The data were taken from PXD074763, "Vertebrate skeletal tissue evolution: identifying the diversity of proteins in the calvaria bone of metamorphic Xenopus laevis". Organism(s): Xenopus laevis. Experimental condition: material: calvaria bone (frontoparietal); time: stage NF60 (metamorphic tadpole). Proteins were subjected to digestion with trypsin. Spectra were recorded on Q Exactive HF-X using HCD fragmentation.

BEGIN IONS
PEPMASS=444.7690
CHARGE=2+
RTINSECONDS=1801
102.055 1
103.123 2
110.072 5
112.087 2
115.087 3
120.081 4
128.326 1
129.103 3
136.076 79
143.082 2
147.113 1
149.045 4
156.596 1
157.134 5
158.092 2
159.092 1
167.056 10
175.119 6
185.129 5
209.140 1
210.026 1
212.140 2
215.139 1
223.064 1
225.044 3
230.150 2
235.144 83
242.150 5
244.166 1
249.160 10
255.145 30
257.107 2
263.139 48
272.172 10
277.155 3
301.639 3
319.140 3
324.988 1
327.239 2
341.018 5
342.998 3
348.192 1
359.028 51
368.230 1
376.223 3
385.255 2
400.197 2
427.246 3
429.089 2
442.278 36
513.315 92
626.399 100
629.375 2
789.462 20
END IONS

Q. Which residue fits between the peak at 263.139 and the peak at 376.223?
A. Subtraction gives 113.084, which matches the residue mass of leucine or isoleucine (L/I) (113.084).

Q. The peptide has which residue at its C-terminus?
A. Residue: arginine (R).

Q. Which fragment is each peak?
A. 175.119 (y1 +R), 272.172 (y2 +P), 385.255 (y3 +L), 442.278 (y4 +G), 513.315 (y5 +A), 626.399 (y6 +I), 789.462 (y7 +Y), 263.139 (b2 +VY), 376.223 (b3 +I), 158.092 (y1-NH3), 255.145 (y2-NH3), 368.230 (y3-NH3), 235.144 (a2), 157.134 (int(IA-CO)), 185.129 (int(IA)), 242.150 (int(IAG)), 249.160 (int(YI-CO)), 277.155 (int(YI)), 348.192 (int(YIA)), 112.087 (immonium R-NH3), 136.076 (immonium Y)

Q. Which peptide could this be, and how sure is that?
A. VYIAGLPR [very high]

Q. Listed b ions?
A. b2 and b3.

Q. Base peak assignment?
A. At m/z 626.399 the ion is y6, which denotes the last 6 residues (IAGLPR), charge 1+.

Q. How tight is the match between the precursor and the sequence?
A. A theoretical m/z of 444.7687 puts the error at +0.6 ppm.

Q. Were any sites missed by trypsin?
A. There are none.